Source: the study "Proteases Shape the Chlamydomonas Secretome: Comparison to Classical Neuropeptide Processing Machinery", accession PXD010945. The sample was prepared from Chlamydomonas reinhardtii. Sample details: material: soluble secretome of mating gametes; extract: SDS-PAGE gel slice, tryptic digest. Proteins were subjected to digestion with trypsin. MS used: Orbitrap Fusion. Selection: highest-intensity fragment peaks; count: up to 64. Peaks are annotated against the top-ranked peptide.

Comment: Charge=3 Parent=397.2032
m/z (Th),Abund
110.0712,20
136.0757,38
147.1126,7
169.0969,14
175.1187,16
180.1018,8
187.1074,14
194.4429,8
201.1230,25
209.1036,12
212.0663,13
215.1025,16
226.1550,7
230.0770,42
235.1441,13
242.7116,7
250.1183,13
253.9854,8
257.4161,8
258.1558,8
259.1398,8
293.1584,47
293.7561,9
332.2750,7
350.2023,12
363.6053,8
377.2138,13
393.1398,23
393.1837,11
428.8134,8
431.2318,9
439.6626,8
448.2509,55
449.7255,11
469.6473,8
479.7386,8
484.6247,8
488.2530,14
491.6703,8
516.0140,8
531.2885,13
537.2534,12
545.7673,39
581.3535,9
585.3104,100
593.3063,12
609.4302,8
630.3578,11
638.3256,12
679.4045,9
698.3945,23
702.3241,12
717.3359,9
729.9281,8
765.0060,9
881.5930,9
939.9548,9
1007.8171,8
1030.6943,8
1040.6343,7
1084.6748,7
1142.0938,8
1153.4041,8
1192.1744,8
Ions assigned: 175.12 is y1+, 377.21 is y3+, 448.25 is y4+, 585.31 is y5+, 293.16 is y5++, 698.39 is y6+, 431.23 is y7++, 488.25 is y8++, 545.77 is y9++, 215.10 is b2+, 258.16 is y2-H2O+, 259.14 is y2-NH3+, 479.74 is y8-NH3++, 537.25 is y9-NH3++, 187.11 is a2+, 209.10 is int(HA), 230.08 is int(DN), 393.14 is int(DNY), 110.07 is immonium H, 136.08 is immonium Y
Best hit: VDNYLHATTR
Confidence in the match: 0.99
Not ruled out: n/a
Mods: none
Theoretical neutral mass: 1188.5887 Da
Precursor mass error: -0.8 ppm
Cleavages seen: 8 of 9
Observed mass: 1188.588 Da